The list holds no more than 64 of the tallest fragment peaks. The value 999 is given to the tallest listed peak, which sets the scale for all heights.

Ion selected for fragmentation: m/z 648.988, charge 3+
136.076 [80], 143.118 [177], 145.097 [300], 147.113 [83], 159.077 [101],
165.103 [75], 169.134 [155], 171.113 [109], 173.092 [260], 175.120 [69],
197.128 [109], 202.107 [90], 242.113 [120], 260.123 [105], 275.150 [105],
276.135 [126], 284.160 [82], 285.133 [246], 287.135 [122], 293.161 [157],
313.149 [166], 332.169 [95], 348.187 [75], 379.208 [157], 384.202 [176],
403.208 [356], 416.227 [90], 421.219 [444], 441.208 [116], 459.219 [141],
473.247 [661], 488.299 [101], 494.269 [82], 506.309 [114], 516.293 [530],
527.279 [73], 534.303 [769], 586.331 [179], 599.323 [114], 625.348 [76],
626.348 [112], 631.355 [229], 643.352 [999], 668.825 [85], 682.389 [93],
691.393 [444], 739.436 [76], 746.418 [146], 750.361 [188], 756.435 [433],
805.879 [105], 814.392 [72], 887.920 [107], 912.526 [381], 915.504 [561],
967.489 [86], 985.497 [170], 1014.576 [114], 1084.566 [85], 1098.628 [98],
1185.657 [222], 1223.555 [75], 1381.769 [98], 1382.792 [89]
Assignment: AVFQYIDENQD(+57.02)RYVK
Certainty: doubtful, 15%
Could also be: AVFQYID(+57.02)ENQDRYVK (doubtful, 10%); AVFQYIDE(+57.02)NQDRYVK (doubtful, 10%)
Neutral mass: 1943.942 Da
What each peak is under the best match: 136.076 = immonium Y, 143.118 = a2, 147.113 = y1, 171.113 = b2, 668.825 = y10 2+, 750.361 = y11 2+, 805.879 = y12-NH3 2+, 814.392 = y12 2+, 887.920 = y13 2+, 1223.555 = y9

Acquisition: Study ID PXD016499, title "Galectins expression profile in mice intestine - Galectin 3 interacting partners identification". Biological source: Mus musculus. Sample details: strain: C57BL/6; material: jejunum enterocytes. Proteolysis was carried out with trypsin. The experiment used HCD for fragmentation.